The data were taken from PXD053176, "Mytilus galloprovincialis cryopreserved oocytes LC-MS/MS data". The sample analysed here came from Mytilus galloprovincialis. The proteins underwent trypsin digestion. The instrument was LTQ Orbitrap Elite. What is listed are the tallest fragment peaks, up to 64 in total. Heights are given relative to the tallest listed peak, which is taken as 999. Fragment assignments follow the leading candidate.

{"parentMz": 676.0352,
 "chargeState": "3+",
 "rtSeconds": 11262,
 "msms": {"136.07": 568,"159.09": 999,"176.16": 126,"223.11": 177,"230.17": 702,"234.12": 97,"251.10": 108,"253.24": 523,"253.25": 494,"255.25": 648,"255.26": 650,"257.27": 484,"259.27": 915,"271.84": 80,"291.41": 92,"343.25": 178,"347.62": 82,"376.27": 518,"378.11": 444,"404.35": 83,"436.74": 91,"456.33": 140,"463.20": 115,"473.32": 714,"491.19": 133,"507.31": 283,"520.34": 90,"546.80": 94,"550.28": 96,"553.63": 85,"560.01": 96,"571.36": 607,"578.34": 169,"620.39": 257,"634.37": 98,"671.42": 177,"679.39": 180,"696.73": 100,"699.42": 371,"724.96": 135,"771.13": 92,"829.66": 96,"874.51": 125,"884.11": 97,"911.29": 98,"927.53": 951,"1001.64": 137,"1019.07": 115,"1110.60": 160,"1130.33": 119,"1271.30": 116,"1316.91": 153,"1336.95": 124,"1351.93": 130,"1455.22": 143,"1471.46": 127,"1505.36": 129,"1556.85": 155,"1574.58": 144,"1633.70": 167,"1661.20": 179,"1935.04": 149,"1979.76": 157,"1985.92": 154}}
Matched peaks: y1 +K[TMT6plex] = 376.27, y2 +M = 507.31, y3 +A = 578.34, y4 +T = 679.39, b1 +[TMT6plex]-L = 343.25, b2 +L = 456.33, b3 +D = 571.36, b4 +Q = 699.42, b6 +LD = 927.53, a4 = 671.42, imm(Y) = 136.07, imm(W) = 159.09, whole tag = 230.17
Proposed peptides:
- [TMT6plex]-LLDQLDWYATAMK[TMT6plex], 99%
PTMs: a TMT 6/10/11-plex tag on the N-terminus and a TMT 6/10/11-plex tag on K13
Elemental formula: C88[13C]8H150N18[15N]2O25S
Theoretical neutral mass: 2025.1011 Da
Explained intensity: 36%
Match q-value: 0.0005
Organism: Mytilus galloprovincialis
Observed mass: 2025.084 Da